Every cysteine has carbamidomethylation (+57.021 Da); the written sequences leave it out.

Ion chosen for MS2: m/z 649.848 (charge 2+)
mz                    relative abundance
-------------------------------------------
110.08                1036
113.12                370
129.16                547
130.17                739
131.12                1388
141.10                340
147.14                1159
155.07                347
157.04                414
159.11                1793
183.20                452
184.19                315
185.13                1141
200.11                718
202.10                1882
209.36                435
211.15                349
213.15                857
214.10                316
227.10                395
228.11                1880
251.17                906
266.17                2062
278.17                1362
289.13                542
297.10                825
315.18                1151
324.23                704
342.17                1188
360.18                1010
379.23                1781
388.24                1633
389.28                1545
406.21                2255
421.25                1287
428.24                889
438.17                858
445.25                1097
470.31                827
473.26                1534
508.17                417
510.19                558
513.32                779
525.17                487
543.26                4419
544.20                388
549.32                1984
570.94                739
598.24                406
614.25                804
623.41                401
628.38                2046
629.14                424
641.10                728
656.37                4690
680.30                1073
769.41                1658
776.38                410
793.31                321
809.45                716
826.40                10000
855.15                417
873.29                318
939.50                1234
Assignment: ASSNLGIIHQMK [secure]
Mods: none; Formula: C55H95N17O17S; Calculated monoisotopic mass: 1297.6813 Da; Intensity explained: 60%; Backbone bonds with an ion: 10 of 11; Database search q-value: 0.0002; Observed mass: 1297.681 Da
Peaks accounted for: 110.08: immonium H, 129.16: y1-H2O, 130.17: y1-NH3, 131.12: a2, 141.10: b2-H2O, 147.14: y1, 159.11: b2, 228.11: b3-H2O, 278.17: y2, 342.17: b4-H2O, 360.18: b4, 388.24: y3-H2O, 406.21: y3, 445.25: a5, 470.31: y8 2+, 473.26: b5, 513.32: b6-NH3, 525.17: y4-H2O, 543.26: y4, 544.20: y4 isotope, 570.94: y10 2+, 614.25: y11 2+, 656.37: y5, 769.41: y6, 809.45: y7-NH3, 826.40: y7, 939.50: y8

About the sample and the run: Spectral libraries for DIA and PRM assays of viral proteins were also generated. The protein sample was treated with trypsin for digestion. Acquired on Orbitrap Fusion Lumos. The fragment scans are low resolution (about ±0.5 m/z).